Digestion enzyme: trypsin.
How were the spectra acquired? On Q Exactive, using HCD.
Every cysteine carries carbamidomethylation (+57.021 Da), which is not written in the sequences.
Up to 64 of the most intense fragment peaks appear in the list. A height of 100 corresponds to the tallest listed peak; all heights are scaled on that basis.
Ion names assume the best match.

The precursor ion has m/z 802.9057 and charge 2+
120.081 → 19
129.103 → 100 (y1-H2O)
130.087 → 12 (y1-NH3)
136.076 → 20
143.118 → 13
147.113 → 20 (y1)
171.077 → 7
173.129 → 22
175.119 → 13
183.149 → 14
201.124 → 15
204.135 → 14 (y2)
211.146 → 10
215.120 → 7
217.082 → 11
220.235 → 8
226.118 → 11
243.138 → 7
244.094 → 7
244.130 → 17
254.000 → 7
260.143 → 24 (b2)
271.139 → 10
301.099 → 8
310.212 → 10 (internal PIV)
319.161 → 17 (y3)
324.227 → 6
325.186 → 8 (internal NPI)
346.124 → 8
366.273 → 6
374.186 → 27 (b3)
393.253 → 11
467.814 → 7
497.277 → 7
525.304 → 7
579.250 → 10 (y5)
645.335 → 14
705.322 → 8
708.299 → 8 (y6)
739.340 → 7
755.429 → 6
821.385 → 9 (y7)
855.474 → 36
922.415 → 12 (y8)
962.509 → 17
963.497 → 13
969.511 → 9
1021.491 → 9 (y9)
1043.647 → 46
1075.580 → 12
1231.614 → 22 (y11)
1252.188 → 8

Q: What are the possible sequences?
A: MKNPIVTIEMEN[Deamidated]GK
How sure: confident, 99%